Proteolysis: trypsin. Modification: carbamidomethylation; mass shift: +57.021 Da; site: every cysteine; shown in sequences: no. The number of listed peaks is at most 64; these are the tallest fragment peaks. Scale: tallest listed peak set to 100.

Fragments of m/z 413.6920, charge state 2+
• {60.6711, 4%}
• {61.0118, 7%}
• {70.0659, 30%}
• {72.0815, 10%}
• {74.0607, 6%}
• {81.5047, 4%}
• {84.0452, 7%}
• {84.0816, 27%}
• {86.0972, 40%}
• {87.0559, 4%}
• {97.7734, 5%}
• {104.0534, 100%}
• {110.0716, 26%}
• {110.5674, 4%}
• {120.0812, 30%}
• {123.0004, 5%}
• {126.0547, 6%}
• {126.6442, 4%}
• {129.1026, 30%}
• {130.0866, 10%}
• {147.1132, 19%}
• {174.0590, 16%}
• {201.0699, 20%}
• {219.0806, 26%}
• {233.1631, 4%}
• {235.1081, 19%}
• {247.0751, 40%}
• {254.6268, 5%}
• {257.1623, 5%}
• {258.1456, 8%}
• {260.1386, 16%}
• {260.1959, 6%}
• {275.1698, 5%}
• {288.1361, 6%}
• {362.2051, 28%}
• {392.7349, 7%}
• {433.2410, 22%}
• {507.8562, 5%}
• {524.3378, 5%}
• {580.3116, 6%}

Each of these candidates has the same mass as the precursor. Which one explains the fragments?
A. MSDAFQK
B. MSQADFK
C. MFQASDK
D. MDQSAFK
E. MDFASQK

E fits best. Totals of matched b and y ions: 3 for A, 2 for B, 1 for C, 3 for D and 6 for E.

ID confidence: 0.99
Peak labels: 84.05 = immonium Q-NH3; 84.08 = immonium K-NH3; 104.05 = immonium M; 120.08 = immonium F; 129.10 = y1-H2O; 130.09 = y1-NH3; 147.11 = y1; 219.08 = a2; 247.08 = b2; 257.16 = y2-H2O; 258.15 = y2-NH3; 275.17 = y2; 362.21 = y3; 433.24 = y4; 580.31 = y5